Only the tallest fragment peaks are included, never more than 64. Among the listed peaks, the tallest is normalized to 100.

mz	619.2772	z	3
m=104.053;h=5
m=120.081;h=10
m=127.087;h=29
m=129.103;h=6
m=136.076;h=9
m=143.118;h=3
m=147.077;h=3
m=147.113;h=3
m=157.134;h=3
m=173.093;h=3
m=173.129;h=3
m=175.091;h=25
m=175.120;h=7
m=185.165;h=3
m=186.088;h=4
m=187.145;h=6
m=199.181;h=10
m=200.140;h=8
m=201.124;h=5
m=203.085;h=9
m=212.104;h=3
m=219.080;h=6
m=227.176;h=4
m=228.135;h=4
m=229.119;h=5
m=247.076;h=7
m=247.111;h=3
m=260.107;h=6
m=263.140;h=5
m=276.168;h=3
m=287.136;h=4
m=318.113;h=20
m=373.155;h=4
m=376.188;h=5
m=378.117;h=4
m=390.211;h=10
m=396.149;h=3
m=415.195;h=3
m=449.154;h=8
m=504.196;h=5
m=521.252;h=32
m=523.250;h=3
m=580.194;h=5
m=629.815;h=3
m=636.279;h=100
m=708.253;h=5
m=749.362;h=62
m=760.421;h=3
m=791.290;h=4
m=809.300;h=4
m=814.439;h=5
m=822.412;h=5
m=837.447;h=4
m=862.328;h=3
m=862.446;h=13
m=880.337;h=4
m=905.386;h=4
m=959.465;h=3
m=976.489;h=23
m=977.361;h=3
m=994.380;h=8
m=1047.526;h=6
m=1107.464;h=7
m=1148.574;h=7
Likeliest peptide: AMDMMQTANLLDMNTR
Assignment confidence: 99%
Mods: none | Monoisotopic mass: 1854.8096 Da | Intensity explained: 78% | Bonds covered: 14 of 15 | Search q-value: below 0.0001
Explained peaks: {"Imm-M": 104.05, "int. TA": 173.09, "a2": 175.09, "y1": 175.12, "int. AN": 186.09, "int. LL-CO": 199.18, "int. NL-CO": 200.14, "int. LD-CO": 201.12, "b2": 203.09, "int. MD-CO": 219.08, "int. LL": 227.18, "int. NL": 228.14, "int. LD": 229.12, "int. MD": 247.08, "int. MQ": 260.11, "y2": 276.17, "int. TAN": 287.14, "b3": 318.11, "int. MDM": 378.12, "y3": 390.21, "int. QTAN": 415.20, "b4": 449.15, "y4": 521.25, "b5": 580.19, "y11-H2O 2+": 629.82, "y5": 636.28, "b6": 708.25, "y6": 749.36, "b7-H2O": 791.29, "b7": 809.30, "b8-H2O": 862.33, "y7": 862.45, "b8": 880.34, "y8-NH3": 959.47, "y8": 976.49, "b9-NH3": 977.36, "b9": 994.38, "y9": 1047.53, "b10": 1107.46, "y10": 1148.57}

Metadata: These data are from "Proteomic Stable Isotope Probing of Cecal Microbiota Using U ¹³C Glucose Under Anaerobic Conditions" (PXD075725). Sample conditions: organism: mouse cecal microbiota; treatment: 100% U-13C glucose labelling; medium: deoxygenated M9 medium with 0.3 g/L sodium thioglycolate; setting: anaerobic incubation. Digestion enzyme: trypsin. Acquisition details: instrument Orbitrap Fusion Lumos, fragmentation HCD.